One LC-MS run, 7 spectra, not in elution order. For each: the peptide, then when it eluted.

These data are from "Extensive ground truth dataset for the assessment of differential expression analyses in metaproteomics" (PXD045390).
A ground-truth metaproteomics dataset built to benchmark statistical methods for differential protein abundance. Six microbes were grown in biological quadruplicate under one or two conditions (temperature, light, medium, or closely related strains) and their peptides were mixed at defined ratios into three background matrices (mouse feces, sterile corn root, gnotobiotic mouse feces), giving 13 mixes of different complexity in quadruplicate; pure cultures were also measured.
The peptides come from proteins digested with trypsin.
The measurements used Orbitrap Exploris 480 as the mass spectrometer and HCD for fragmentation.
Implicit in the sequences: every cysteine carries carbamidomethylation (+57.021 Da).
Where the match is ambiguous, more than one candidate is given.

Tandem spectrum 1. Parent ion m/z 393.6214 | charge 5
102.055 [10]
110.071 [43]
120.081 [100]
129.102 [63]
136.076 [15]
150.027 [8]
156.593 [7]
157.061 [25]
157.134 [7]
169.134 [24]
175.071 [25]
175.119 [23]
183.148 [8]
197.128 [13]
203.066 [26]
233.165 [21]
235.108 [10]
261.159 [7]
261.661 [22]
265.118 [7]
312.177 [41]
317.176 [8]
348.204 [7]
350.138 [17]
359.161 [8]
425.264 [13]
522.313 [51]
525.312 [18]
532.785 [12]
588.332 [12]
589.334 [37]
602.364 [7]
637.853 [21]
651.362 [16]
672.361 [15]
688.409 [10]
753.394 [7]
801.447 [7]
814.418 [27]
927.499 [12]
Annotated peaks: y1 +R 175.119, y2 +H 312.177, y2++ 156.593, y3 +L 425.264, y4 +P 522.313, y4++ 261.661, y5 +E 651.362, y6 +Y 814.418, y7 +L 927.499, y8++ +H 532.785, y9++ +I 589.334, y10++ +P 637.853, y5-H2O++ 317.176, b6-H2O 672.361, internal SD-CO 175.071, internal SD 203.066, internal FL-CO 233.165, internal FL 261.159, internal PIH 348.204, internal PIHLYE 753.394, immonium E 102.055, immonium H 110.071, immonium F 120.081, immonium Y 136.076
Top candidate: VSDFLKPIHLYEPLHR, probability 99%
tR = 88.8 min

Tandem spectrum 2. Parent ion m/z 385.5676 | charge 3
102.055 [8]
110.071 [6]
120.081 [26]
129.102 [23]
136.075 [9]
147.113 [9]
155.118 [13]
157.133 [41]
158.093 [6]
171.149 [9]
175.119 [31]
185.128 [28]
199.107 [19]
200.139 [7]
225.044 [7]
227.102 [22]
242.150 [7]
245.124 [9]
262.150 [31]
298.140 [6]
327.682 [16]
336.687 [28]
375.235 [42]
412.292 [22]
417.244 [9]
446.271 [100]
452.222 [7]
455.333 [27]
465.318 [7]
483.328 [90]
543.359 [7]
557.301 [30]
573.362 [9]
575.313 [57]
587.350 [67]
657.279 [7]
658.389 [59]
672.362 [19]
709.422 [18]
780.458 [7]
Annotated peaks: y1 +R 175.119, y2 +S 262.150, y3 +L 375.235, y4 +A 446.271, y5 +E 575.313, y6 +P 672.362, y6++ 336.687, b4 412.292, b5 +A 483.328, b7 +PE 709.422, b8 +A 780.458, y1-NH3 158.093, y2-NH3 245.124, y5-H2O 557.301, y6-H2O++ 327.682, b5-H2O 465.318, a5 455.333, internal LA-CO 157.133, internal LA 185.128, internal PE-CO 199.107, internal PE 227.102, internal GLA 242.150, internal APE 298.140, immonium E 102.055
Top candidate: KLGLAPEALSR, probability 99%
tR = 59.3 min

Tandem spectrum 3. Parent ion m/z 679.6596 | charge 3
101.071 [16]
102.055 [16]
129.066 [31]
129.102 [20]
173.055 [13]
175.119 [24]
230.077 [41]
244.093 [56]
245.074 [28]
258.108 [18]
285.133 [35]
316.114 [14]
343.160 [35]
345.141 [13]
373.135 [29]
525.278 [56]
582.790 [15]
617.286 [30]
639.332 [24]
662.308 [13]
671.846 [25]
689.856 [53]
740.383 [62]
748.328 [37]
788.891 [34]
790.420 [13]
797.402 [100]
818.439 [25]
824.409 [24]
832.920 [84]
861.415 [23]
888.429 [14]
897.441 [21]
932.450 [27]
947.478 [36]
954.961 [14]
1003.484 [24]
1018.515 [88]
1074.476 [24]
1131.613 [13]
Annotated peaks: y1 +R 175.119, y9++ 525.278, y10++ +D 582.790, y11++ +I 639.332, y12++ +T 689.856, y13++ +T 740.383, y14++ +N 797.402, y15++ +A 832.920, y16++ +E 897.441, y17++ +D 954.961, b2 +AG 129.066, b3 +D 244.093, b4 +E 373.135, y14-NH3++ 788.891, y15-NH3++ 824.409, y16-H2O++ 888.429, a2 101.071, a4 345.141, internal GD 173.055, internal DE 245.074, internal DEA 316.114, internal NVE 343.160, immonium E 102.055
Top candidate: AGDEANTTIDGTFANVERR, probability 99%
tR = 68.4 min

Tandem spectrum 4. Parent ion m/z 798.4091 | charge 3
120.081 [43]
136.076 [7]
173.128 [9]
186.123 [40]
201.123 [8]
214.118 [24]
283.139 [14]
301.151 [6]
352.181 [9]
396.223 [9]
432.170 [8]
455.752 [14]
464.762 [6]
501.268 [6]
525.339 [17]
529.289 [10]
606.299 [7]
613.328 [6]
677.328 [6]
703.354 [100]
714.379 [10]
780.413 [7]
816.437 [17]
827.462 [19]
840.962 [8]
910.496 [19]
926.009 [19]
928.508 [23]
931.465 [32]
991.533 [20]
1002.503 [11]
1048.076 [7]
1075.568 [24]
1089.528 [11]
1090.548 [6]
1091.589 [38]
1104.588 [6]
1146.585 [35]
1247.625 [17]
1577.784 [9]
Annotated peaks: y5 606.299, y6 +P 703.354, y6++ 352.181, y7 +I 816.437, y8 +D 931.465, y9 +A 1002.503, y10 +S 1089.528, b5 613.328, b6 +T 714.379, b7 +I 827.462, b8 +T 928.508, b8++ 464.762, b9 +F 1075.568, b15 1577.784, b8-H2O 910.496, b8-H2O++ 455.752, b9-H2O++ 529.289, internal TQA-H2O 283.139, internal TQA 301.151, immonium F 120.081
Top candidate: RIDLDTITFATGSADIPMTQAR, probability 99%
tR = 111.9 min

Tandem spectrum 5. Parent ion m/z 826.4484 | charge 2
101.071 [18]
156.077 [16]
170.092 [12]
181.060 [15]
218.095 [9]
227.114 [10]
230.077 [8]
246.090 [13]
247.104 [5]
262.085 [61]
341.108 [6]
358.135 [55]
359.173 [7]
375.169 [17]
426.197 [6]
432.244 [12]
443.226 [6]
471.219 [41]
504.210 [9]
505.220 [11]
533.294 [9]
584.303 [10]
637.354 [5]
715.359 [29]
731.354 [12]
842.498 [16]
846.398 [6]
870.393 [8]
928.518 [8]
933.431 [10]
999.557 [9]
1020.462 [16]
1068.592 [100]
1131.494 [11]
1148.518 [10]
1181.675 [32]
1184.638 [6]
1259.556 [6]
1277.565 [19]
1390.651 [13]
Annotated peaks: y4 432.244, y5 +T 533.294, y8 +PVI 842.498, y10 +PE 1068.592, y11 +L 1181.675, b2 +DN 230.077, b3 +Q 358.135, b4 +I 471.219, b5 +L 584.303, b3-NH3 341.108, a4 443.226, internal PEPVIT 637.354, immonium Q 101.071
Top candidate: DNQILPEPVITPTSK, probability 99%
Probable co-eluting peptide: NM(+15.99)IEQSSMPIFMAH (2+, m/z 826.37): y1 156.077, y2 227.114, b2 262.085, b3 375.169, b4 504.210, y4 505.220, y6 715.359, y7 846.398, y8 933.431, y9 1020.462, y10 1148.518, y11 1277.565, y12 1390.651
tR = 99.8 min

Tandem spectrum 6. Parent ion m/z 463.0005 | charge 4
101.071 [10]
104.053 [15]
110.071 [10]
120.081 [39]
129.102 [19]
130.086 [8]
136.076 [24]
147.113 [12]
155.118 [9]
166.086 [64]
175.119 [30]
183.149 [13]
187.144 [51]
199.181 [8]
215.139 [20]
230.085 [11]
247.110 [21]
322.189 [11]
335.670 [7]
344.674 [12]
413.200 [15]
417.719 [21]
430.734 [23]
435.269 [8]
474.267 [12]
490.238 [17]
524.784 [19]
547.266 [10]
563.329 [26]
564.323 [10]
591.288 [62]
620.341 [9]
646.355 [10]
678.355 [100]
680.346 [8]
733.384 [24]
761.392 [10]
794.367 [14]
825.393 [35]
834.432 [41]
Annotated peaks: y1 +R 175.119, y5 646.355, y6 +S 733.384, y7 +T 834.432, y7++ 417.719, y8++ +L 474.267, y9++ +T 524.784, b4 490.238, b5 +T 591.288, b6++ +P 344.674, b6-H2O++ 335.670, immonium F 120.081
Top candidate: FRADTPLTLTSDEVKR, probability 99%
Probable co-eluting peptide: VM(+15.99)DGALFR (2+, m/z 462.73): b2 247.110, y2 322.189, y3 435.269, y5 563.329, y6 678.355, y7 825.393
tR = 67.2 min

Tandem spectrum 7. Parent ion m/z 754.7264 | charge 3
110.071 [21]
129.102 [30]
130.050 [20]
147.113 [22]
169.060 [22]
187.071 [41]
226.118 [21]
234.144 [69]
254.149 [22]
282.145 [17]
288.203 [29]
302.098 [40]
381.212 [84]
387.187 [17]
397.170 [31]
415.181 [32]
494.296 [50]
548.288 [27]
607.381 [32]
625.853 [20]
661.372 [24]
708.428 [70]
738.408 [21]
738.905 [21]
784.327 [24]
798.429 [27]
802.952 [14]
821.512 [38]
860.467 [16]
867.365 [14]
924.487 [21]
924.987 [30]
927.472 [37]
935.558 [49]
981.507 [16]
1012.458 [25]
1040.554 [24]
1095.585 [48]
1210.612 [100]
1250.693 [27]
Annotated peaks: y2 +LR 288.203, y4 +ME 548.288, y5 +L 661.372, y6 +H 798.429, y7 +E 927.472, y8 +I 1040.554, y10 +PL 1250.693, y10++ 625.853, y12++ +PQ 738.408, y15++ +EDK 924.487, b1 +(+42.01)-S 130.050, b2 +G 187.071, b3 +D 302.098, b4 +I 415.181, b9 1012.458, b2-H2O 169.060, b4-H2O 397.170, b8-NH3 867.365, a4 387.187, immonium H 110.071, y12++ M+1 738.905, y15++ M+1 924.987
Top candidate: (+42.01)-SGDIEDKPQPLIEHLMELR, probability 90%
Probable co-eluting peptide: EGIDCNLTLLFSK (2+, m/z 755.39): y1 147.113, y2 234.144, y3 381.212, y4 494.296, y5 607.381, y6 708.428, y7 821.512, y8 935.558, y9 1095.585, y10 1210.612
tR = 116.6 min